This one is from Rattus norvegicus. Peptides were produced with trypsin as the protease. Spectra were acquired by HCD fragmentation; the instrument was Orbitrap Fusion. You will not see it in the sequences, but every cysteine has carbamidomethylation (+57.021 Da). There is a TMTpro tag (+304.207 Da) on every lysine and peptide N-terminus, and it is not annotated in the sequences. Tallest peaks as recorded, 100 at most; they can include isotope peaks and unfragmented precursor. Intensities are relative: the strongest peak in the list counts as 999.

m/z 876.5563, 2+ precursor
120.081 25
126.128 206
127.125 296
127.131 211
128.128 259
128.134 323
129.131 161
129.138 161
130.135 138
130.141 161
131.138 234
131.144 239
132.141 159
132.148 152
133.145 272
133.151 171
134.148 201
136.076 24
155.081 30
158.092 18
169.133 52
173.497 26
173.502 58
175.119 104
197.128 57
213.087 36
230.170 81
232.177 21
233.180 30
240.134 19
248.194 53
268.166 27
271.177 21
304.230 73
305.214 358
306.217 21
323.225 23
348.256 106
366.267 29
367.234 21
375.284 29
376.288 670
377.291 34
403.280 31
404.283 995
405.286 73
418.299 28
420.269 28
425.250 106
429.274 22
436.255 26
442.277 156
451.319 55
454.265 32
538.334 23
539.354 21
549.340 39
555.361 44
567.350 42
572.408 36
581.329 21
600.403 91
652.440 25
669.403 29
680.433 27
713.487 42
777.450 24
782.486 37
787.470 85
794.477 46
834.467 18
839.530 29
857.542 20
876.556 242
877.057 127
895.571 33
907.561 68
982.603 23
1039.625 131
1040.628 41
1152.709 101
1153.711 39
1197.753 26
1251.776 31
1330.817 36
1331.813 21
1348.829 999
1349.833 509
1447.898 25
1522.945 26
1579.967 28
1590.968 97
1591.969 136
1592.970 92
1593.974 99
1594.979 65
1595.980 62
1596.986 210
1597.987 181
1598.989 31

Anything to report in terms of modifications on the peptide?
No, none to report.

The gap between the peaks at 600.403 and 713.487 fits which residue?
The residue matching the gap of 113.084 is leucine or isoleucine (L/I), residue mass 113.084.

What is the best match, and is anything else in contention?
VPVLGSLLNLPGIR (almost certain)

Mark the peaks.
1348.829	y13
404.283	b1
376.288	a1
1349.833	y13+i
305.214	whole tag
128.134	reporter
127.125	reporter
133.145	reporter
128.128	reporter
876.556	precursor^2
131.144	reporter
131.138	reporter
127.131	reporter
126.128	reporter
134.148	reporter
133.151	reporter
129.138	reporter
129.131	reporter
130.141	reporter
132.141	reporter
442.277	y4
132.148	reporter
130.135	reporter
1039.625	y10
877.057	precursor^2+i
425.250	y4-NH3
175.119	y1
1152.709	y11
600.403	b3
405.286	b1+i
197.128	internal PV
169.133	internal PV-CO
555.361	y5
713.487	b4
567.350	internal PVLGSL
1040.628	y10+i
1153.711	y11+i
782.486	y7
1330.817	y13-H2O
572.408	a3
377.291	a1+i
895.571	y8
454.265	internal PVLGS
1251.776	y12
155.081	internal PG
839.530	b6-H2O
669.403	y6
268.166	internal LPG
1197.753	b9
982.603	y9
538.334	y5-NH3
306.217	whole tag+i
271.177	y2-NH3
1331.813	y13-H2O+i
367.234	internal PVLG
857.542	b6
158.092	y1-NH3

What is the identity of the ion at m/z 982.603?
m/z 982.603: y9, the last 9 residues (SLLNLPGIR), charge 1+.

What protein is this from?
Golgi transport 1B (Golt1b, B0BNB0), residues 112 to 125.